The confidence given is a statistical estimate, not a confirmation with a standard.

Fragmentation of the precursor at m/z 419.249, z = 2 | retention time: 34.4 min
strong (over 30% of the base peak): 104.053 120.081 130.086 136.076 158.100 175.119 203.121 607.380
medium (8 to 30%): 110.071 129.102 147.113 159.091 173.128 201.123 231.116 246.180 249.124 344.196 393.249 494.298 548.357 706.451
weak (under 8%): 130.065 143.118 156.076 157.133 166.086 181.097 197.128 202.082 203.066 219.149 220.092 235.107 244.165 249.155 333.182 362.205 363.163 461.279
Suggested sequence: MVITFVK
Confidence: 99%
Calculated mass: 836.4830 Da | Matched intensity: 63% | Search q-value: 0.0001 | Order not fixed by the main ion series: none
Fragment assignments:
ion	m/z
imm. M	104.053
imm. F	120.081
y1-H2O	129.102
y1-NH3	130.086
y1	147.113
a2	203.121
b2	231.116
y2	246.180
internal TF	249.124
b3	344.196
internal ITF	362.205
y3	393.249
y4	494.298
y5	607.380
y6	706.451

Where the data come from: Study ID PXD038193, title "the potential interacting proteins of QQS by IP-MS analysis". This sample is of Arabidopsis thaliana origin. Sample conditions: material: anthers; time: flower stage 12-15; genotype: QQS overexpression (35S:QQS-GFP); extract: anti-GFP immunoprecipitation. Digestion was done with trypsin. Fragmentation was carried out by HCD, with LTQ as the instrument.